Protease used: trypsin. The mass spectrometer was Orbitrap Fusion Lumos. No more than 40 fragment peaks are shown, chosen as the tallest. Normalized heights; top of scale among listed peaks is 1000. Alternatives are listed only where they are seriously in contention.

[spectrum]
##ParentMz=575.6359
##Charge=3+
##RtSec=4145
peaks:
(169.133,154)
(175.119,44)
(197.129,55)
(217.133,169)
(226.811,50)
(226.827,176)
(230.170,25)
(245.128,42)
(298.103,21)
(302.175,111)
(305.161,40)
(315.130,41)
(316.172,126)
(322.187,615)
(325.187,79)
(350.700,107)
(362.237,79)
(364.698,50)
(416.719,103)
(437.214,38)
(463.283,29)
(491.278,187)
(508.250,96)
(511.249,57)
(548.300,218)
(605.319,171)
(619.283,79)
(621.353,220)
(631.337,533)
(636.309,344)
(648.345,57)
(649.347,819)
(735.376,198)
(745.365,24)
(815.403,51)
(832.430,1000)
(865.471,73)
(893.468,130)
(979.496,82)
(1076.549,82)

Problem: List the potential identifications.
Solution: [TMTpro]-GEGTPFPVQADFR [99%]

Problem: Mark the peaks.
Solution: PV-CO internal (169.13) | y1+ (175.12) | PV internal (197.13) | PF-CO internal (217.13) | PF internal (245.13) | y2-NH3+ (305.16) | QAD internal (315.13) | y2+ (322.19) | PVQ internal (325.19) | b1+ (362.24) | y7++ (416.72) | y3+ (437.21) | a2+ (463.28) | b2+ (491.28) | y4+ (508.25) | PVQAD internal (511.25) | b3+ (548.30) | y5-NH3+ (619.28) | a4+ (621.35) | b4-H2O+ (631.34) | y5+ (636.31) | b4+ (649.35) | y6+ (735.38) | y7-NH3+ (815.40) | y7+ (832.43) | a6+ (865.47) | b6+ (893.47) | y8+ (979.50) | y9+ (1076.55)

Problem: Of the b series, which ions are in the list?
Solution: b1, b2, b3, b4 and b6.

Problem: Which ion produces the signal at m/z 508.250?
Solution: Ion y4+ is the peak at m/z 508.250: the last 4 residues (ADFR), charge 1+.